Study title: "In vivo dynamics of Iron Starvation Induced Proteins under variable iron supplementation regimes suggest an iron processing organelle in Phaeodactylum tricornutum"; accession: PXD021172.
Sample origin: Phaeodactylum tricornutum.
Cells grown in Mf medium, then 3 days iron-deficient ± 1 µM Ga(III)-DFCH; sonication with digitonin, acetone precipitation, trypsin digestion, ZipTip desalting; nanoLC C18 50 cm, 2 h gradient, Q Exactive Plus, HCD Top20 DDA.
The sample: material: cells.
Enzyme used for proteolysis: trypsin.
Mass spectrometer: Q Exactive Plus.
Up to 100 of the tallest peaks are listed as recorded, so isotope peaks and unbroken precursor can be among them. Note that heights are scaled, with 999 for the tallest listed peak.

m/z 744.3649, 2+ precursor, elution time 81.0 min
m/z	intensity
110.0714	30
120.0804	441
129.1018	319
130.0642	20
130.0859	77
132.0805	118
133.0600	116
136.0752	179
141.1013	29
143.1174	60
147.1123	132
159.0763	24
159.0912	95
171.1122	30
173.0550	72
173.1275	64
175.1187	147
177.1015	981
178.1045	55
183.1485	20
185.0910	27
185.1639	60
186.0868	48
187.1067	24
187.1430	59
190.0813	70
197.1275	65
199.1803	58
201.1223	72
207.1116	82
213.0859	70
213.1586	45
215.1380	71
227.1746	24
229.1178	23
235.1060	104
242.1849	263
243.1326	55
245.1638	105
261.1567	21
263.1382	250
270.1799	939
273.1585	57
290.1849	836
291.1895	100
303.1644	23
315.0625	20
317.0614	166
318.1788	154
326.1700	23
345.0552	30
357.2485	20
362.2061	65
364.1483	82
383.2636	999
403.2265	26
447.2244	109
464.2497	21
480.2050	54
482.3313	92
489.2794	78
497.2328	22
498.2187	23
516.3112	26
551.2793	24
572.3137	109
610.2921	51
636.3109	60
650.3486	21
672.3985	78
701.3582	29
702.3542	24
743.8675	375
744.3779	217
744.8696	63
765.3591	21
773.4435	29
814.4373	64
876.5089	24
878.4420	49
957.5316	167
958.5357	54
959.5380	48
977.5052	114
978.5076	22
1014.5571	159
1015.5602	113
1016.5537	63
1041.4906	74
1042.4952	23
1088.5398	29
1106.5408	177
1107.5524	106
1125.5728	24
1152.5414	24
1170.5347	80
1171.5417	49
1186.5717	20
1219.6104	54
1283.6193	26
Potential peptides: {"(cam)-FLEYLEM(ox)GWVK": "favoured, 70%", "something else": "outside chance, 30%"}
Measured neutral mass: 1486.715 Da
Peak identities:
y1 147.1123
y4 489.2794
y5 636.3109
y6 765.3591
y7 878.4420
y8 1041.4906
y9 1170.5347
y10 1283.6193
b2 318.1788
b3 447.2244
b4 610.2921
y1-H2O 129.1018
y1-NH3 130.0859
y5-CH4SO 572.3137
y6-CH4SO 701.3582
y7-CH4SO 814.4373
y8-CH4SO 977.5052
y9-CH4SO 1106.5408
y9-H2O 1152.5414
a1 177.1015
a2 290.1849
imm(F) 120.0804
imm(Y) 136.0752
imm(W) 159.0912
a1 isotope 178.1045
a2 isotope 291.1895
y8-CH4SO isotope 978.5076
y8 isotope 1042.4952
y9-CH4SO isotope 1107.5524
y9 isotope 1171.5417